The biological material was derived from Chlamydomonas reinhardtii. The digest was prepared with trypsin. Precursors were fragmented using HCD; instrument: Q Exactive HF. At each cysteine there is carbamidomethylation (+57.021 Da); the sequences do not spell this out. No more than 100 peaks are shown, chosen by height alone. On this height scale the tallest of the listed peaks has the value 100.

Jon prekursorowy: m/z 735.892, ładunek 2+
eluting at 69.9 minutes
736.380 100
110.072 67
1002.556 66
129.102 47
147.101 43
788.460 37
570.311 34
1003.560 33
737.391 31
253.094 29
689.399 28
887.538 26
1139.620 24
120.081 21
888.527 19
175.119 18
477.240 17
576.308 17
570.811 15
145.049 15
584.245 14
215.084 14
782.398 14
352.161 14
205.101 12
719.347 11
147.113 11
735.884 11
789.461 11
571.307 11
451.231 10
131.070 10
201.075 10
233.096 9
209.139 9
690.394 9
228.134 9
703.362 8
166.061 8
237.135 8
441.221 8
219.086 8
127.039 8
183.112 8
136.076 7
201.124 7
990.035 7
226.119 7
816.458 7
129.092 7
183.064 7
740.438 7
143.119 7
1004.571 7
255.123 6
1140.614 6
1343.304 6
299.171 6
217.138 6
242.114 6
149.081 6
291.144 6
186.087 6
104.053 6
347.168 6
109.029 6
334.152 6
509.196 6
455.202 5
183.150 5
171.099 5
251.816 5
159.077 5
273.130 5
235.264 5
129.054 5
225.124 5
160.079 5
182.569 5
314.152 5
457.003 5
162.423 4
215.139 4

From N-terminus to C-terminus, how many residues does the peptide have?
14 residues.

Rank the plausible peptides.
MTVHDVVLVGGSTR
Posterior probability: 99%
Competing matches: none close

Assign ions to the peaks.
104.053 imm M, 110.072 imm H, 175.119 y1, 183.112 TV-H2O internal, 201.124 TV internal, 205.101 a2, 209.139 VH-CO internal, 215.084 b2-H2O, 233.096 b2, 237.135 VH internal, 253.094 HD internal, 314.152 b3-H2O, 352.161 VHD internal, 451.231 VHDV internal, 477.240 y5, 570.311 y11^2+, 570.811 y11^2+ iso1, 576.308 y6, 584.245 b5, 689.399 y7, 782.398 b7, 788.460 y8, 789.461 y8 iso1, 887.538 y9, 1002.556 y10, 1003.560 y10 iso1, 1004.571 y10 iso2, 1139.620 y11, 1140.614 y11 iso1

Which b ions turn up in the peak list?
b2, b5 and b7.

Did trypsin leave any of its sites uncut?
Missed sites: 0.

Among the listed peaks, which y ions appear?
y1, y5, y6, y7, y8, y9, y10 and y11.